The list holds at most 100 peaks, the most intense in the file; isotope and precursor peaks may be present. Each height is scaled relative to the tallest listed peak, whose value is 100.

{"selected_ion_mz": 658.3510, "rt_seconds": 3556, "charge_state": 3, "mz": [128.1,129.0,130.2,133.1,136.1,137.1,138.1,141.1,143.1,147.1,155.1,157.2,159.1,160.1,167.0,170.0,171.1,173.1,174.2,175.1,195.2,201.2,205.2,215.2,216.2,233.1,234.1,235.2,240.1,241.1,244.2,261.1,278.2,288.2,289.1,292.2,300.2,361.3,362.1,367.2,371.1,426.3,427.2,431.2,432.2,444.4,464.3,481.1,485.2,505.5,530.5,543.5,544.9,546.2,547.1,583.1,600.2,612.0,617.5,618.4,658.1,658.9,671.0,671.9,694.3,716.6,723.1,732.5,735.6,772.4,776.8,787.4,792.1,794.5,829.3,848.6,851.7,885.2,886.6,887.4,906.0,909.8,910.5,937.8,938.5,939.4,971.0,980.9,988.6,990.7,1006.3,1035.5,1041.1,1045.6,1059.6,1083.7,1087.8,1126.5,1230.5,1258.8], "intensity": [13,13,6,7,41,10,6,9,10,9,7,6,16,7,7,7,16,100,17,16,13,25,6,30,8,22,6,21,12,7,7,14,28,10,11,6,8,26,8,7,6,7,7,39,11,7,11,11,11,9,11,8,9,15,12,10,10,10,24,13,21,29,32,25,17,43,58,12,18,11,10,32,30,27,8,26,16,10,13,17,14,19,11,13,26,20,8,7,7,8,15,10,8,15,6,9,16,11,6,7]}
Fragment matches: y4 (431.2) | y5 (546.2) | y6 (617.5) | y7 (716.6) | y8 (787.4) | y9 (886.6) | y14^2+ (735.6) | y16^2+ (848.6) | y17^2+ (906.0) | b2 (278.2) | b8 (988.6) | b9 (1087.8) | y1-H2O (157.2) | b2-NH3 (261.1) | imm Y (136.1) | y4 isotope (432.2)
Proposed peptides:
1. YNLLC[Carbamidomethyl]RPAVVAVADGQAR (confidence 99%)
Modifications: carbamidomethylation on C5
Mass error: -0.0 ppm
Explained intensity: 23%
Bond coverage: 10 of 17
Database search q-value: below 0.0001
From protein: Diaminopimelate decarboxylase (lysA, Q9X5M1)
Position in protein: 438-455
Organism: Mycolicibacterium smegmatis
Order taken from the database: C5-A8, G15-R18

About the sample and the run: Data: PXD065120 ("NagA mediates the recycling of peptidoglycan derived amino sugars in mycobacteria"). The sample derives from Mycolicibacterium smegmatis. Recorded for this sample: material: whole cells; medium: Middlebrook 7H9; time: mid-exponential phase (OD600 0.8); genotype: wild type. Protease for the digest: trypsin. Mass spectrometer: Orbitrap Fusion. Fragments were measured at unit resolution, so match them within 0.5 m/z.